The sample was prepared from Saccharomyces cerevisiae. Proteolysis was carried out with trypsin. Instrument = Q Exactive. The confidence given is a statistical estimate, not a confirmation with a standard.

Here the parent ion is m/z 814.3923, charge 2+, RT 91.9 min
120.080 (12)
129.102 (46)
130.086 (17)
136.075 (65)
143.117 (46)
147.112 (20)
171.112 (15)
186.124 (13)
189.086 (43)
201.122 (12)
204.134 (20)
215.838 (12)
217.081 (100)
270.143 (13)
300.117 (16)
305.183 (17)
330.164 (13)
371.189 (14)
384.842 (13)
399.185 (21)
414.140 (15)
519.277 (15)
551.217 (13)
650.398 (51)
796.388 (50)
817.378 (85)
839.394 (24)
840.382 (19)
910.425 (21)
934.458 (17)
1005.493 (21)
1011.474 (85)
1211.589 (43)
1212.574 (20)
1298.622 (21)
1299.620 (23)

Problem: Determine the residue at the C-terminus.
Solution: Lysine [K].

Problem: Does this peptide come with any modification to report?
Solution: No modifications to list.

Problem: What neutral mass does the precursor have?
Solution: The m/z less the proton mass (1.00728), all multiplied by 2, is 1626.770 Da.

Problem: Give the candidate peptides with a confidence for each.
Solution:
1) SELSSLTANQDFSTK: secure, 99%

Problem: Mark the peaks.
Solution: 217.08 is b2 | 1011.47 is y9 | 129.10 is y1-18 | 1211.59 is y11 | 189.09 is a2 | 839.39 is y7 | 1299.62 is y12 M+1 | 399.19 is b4-18 | 1298.62 is y12 | 910.43 is y8 | 147.11 is y1 | 130.09 is y1-17 | 330.16 is b3 | 120.08 is immonium F | 201.12 is int LS